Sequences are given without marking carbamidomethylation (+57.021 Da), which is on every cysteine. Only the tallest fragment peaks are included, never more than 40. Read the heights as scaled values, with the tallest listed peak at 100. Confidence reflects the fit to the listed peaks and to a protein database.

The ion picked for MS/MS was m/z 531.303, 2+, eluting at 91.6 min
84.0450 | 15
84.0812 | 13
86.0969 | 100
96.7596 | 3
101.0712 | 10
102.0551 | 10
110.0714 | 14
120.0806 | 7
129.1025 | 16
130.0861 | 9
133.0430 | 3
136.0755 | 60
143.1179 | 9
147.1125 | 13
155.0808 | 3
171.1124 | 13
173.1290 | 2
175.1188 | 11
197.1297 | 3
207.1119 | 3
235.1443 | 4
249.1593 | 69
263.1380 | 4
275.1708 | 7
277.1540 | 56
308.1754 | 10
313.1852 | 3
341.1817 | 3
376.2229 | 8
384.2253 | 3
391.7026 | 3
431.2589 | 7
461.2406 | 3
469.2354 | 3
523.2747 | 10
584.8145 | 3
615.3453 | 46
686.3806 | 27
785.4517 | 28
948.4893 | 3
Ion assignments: 147.1125 (y1 +K), 275.1708 (y2 +Q), 431.2589 (y4 +GV), 615.3453 (y6 +PS), 308.1754 (y6++), 686.3806 (y7 +A), 785.4517 (y8 +V), 277.1540 (b2 +IY), 376.2229 (b3 +V), 129.1025 (y1-H2O), 130.0861 (y1-NH3), 384.2253 (y8-H2O++), 249.1593 (a2), 143.1179 (VA-CO internal), 171.1124 (VA internal), 235.1443 (YV-CO internal), 263.1380 (YV internal), 341.1817 (PSGV internal), 84.0450 (Imm-Q-NH3), 84.0812 (Imm-K-NH3), 86.0969 (Imm-L/I), 101.0712 (Imm-Q), 136.0755 (Imm-Y)
Proposed peptides: {"IYVAPSGVQK": "very high"}
Modified residues: none; Elemental formula: C49H80N12O14; Monoisotopic mass: 1060.5917 Da; Share of listed intensity explained: 86%; Bonds covered: 6 of 9; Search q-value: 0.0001; Observed mass: 1060.591 Da; Order taken from the database: I1-Y2, P5-S6, G7-V8

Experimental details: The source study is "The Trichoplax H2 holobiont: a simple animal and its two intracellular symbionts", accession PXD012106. This one is from Trichoplax sp. H2. FASP digestion of pooled Trichoplax (10 or 30 animals), 0.8-3 ug peptide, nanoLC 75 cm C18 column with 460 min gradient, Q Exactive Plus. Sample details: material: whole animals. The protease used was trypsin. Fragmentation | HCD.